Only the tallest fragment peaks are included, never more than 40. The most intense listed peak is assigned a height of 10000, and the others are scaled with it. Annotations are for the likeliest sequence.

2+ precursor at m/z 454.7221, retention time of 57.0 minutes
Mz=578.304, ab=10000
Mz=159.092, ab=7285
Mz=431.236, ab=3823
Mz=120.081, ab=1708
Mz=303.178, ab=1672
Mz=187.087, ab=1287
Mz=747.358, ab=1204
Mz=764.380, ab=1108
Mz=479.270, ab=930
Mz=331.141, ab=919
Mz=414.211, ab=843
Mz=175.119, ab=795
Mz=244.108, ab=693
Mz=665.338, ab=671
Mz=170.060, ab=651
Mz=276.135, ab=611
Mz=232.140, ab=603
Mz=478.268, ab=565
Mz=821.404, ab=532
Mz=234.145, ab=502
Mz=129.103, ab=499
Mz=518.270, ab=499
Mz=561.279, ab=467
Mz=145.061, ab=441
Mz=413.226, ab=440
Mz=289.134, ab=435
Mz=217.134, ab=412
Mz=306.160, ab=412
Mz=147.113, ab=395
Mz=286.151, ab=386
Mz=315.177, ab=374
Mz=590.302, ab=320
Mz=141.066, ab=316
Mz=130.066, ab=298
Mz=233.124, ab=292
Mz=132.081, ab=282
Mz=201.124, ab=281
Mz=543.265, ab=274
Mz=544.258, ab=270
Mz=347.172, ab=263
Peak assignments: 175.119 y(1) +R | 232.140 y(2) +G | 303.178 y(3) +A | 431.236 y(4) +Q | 578.304 y(5) +F | 764.380 y(6) +W | 821.404 y(7) +G | 145.061 b(2) +SG | 331.141 b(3) +W | 286.151 y(3)-NH3 | 413.226 y(4)-H2O | 414.211 y(4)-NH3 | 561.279 y(5)-NH3 | 747.358 y(6)-NH3 | 244.108 internal GW | 276.135 internal FQ | 347.172 internal FQA | 120.081 Imm-F | 159.092 Imm-W
Candidate: SGWFQAGR
Probability correct: 99%
Next best: none found
Modifications: none
Elemental formula: C41H57N13O11
Theoretical neutral mass: 907.4300 Da
Error: -0.4 ppm
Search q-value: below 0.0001
Order not shown by the fragments: none

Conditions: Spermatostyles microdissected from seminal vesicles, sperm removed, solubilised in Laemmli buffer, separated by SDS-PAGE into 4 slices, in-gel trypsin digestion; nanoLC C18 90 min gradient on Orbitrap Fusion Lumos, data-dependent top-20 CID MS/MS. Conditions of this sample: organism: Cuerna striata; material: spermatostyles (pooled from several males); extract: SDS-PAGE gel slice, in-gel tryptic digest; fraction: gel slice 2. Proteins were digested with trypsin. MS/MS acquired on Orbitrap Fusion Lumos.